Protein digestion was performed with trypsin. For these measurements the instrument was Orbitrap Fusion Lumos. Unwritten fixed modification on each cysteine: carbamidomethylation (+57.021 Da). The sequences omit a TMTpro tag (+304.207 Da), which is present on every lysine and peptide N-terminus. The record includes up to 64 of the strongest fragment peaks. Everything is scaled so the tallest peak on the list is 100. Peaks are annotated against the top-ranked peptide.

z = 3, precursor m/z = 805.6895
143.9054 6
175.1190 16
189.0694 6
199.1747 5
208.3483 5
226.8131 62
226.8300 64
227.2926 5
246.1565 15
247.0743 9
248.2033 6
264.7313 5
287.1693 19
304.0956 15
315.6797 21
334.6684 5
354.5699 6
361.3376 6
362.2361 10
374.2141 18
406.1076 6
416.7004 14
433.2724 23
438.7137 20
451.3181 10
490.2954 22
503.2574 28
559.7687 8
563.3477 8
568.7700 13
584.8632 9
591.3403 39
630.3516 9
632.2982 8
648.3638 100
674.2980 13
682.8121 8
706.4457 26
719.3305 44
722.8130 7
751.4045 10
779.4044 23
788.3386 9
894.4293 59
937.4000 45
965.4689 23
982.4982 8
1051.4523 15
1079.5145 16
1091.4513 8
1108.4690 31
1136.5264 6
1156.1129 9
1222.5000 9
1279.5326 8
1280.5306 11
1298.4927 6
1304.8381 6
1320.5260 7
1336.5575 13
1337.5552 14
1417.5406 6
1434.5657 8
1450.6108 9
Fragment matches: y1 (175.1190); y2 (246.1565); y3 (374.2141); y4 (503.2574); y5 (632.2982); y6 (719.3305); y8 (937.4000); y9 (1051.4523); y10 (1108.4690); y11 (1222.5000); y12 (1279.5326); y13 (1336.5575); y14 (1450.6108); b1 (362.2361); b2 (433.2724); b3 (490.2954); b4 (591.3403); b5 (648.3638); b6 (779.4044); b7 (894.4293); b8 (965.4689); b9 (1079.5145); b10 (1136.5264); y10-NH3 (1091.4513); b5-H2O (630.3516); a4 (563.3477); a6 (751.4045); internal-GM (189.0694); internal-MD (247.0743); internal-GMD (304.0956); y12 13C (1280.5306); y13 13C (1337.5552)
Top hit: GAGTGMDANGGNGNMSSEEQAR, 0.99
Theoretical neutral mass: 2414.0511 Da | Mass error: -1.8 ppm | Explained intensity: 62% | Residues whose order the peaks leave open: M15-S16